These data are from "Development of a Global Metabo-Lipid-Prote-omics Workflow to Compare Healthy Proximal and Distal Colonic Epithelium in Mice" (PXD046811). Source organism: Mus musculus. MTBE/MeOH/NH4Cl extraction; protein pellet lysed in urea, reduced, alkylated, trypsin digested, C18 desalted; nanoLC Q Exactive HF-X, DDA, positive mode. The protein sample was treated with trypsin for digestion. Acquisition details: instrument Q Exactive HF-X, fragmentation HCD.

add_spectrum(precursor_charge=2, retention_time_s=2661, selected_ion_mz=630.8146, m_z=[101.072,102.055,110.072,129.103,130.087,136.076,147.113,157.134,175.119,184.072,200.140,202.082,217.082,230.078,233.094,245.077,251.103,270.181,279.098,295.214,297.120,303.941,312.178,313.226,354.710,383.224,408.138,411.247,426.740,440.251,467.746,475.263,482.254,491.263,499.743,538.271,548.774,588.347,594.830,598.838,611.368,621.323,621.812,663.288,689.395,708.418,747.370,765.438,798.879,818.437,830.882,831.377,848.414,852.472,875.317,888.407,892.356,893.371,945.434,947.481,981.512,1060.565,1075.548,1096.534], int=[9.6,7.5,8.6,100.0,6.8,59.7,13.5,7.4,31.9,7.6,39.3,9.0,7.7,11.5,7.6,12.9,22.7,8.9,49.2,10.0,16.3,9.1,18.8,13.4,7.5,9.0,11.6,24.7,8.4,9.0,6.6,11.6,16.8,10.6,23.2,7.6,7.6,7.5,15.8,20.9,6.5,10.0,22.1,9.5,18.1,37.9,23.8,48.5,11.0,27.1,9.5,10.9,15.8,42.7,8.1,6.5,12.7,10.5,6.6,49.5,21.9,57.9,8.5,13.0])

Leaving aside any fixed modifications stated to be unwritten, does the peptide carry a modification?
Yes, specifically carbamidomethylation on C10.

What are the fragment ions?
147.113 (y1 +K); 747.370 (y6); 848.414 (y7 +T); 947.481 (y8 +V); 1075.548 (y9 +Q); 538.271 (y9(2+)); 129.103 (y1-H2O); 130.087 (y1-NH3); 831.377 (y7-NH3); 297.120 (b3-NH3); 101.072 (a1); 621.812 (parent-H2O(2+)); 102.055 (imm E)

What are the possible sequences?
QGQVTPTELC(cam)K
P(correct): 99%
Another precursor seems to contribute: AKLEETITQAR (2+, m/z 630.35): 175.119 (y1); 200.140 (b2); 475.263 (y4); 588.347 (y5); 689.395 (y6); 818.437 (y7); 1060.565 (y9)